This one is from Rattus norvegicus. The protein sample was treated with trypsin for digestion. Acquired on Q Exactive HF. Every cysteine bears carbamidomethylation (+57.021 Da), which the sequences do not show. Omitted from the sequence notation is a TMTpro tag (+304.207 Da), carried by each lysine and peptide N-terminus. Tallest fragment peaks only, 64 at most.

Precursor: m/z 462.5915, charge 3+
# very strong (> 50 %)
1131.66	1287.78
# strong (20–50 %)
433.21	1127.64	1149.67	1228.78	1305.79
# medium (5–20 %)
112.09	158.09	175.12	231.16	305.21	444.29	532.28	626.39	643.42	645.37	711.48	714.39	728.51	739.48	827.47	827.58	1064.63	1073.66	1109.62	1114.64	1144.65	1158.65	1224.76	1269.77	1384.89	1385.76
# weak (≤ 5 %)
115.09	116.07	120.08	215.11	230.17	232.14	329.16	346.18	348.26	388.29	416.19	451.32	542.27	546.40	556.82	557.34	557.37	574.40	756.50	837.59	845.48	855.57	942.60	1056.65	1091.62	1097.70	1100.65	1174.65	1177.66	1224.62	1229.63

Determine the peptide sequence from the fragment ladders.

The neutral mass is 1384.753 Da for the 3+ precursor at m/z 462.5915.

y ions in order from the C-terminus, measured from water plus a proton (19.018):
y1 175.12: +156.10 = R
y2 232.14: +57.02 = G
y3 346.18: +114.04 = N
y4 433.21: +87.03 = S
y5 532.28: +99.07 = V
y6 645.37: +113.09 = L/I
From the last y ion to the whole peptide (MH+): 740.39 = a gap, left open

Sequence with mass gaps: <740.39>LVSNGR. Any L could be I.

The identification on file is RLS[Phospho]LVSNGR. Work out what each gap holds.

740.39 Da is [TMTpro]-RLS[Phospho], whose residues add up to 740.391.
Calculated mass 1384.751 Da; observed 1384.753 Da.

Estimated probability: 99%
Fragment matches:
immonium R-NH3 112.09
y1-NH3 158.09
y1 175.12
y2-NH3 215.11
b1^2+ 231.16
y2 232.14
whole tag 305.21
y3-NH3 329.16
y3 346.18
y4-NH3 416.19
y4 433.21
y5 532.28
a2 546.40
b8-H3PO4^2+ 557.34
b2-NH3 557.37
b2 574.40
b3-H3PO4 643.42
y6 645.37
y7-H3PO4 714.39
b4-H3PO4 756.50
y8-H3PO4 827.47
b5-H3PO4 855.57
b6-H3PO4 942.60
b7-H3PO4 1056.65
p 1385.76